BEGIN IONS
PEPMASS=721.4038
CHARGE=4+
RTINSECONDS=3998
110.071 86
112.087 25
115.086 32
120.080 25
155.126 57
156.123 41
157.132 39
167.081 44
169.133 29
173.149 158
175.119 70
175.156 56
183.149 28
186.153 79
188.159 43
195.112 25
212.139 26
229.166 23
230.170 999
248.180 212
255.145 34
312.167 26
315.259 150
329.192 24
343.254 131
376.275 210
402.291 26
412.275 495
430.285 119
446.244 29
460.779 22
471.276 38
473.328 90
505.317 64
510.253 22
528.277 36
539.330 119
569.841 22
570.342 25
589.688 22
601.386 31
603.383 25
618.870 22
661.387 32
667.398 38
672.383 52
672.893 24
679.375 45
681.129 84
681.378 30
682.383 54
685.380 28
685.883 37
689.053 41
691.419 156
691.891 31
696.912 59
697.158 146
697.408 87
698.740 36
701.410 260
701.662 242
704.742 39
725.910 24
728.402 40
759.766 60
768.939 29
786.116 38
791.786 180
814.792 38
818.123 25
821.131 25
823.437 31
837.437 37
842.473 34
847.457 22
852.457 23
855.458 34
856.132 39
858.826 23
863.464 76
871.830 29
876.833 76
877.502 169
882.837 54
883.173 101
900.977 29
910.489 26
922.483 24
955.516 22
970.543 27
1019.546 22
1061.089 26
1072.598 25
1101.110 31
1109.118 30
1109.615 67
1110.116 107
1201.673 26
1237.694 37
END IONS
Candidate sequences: {"[+229.1629]-IS[+79.9663]PPIK[+229.1629]EEETK[+229.1629]GDSVEK[+229.1629]": "very high"}
Elemental formula: C113[13C]16H217N24[15N]4O42P; Calculated mass: 2881.5861 Da; Precursor mass error: -0.0 ppm; Matched intensity: 41%; Bond coverage: 8 of 16; Protein's organism: Homo sapiens; Observed mass: 2881.586 Da
Explained peaks: 230.17 -> cleaved tag | 315.26 -> a1 | 343.25 -> b1 | 376.28 -> y1 | 412.28 -> b2-98 | 505.32 -> y2 | 510.25 -> b2 | 603.38 -> b7-98^2 | 661.39 -> y8^2 | 691.42 -> y4 | 696.91 -> p-98^4 | 697.16 -> p-98^4 isotope | 697.41 -> p-98^4 2nd isotope | 725.91 -> y9^2 | 791.79 -> y15^3 | 847.46 -> y16^3 | 863.46 -> y6

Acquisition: The material is from Homo sapiens. Sample details: strain: HuCCT1; material: biliary tract cancer cells; extract: IMAC phosphopeptide enrichment. Enzyme used for proteolysis: trypsin. The data come from Q Exactive.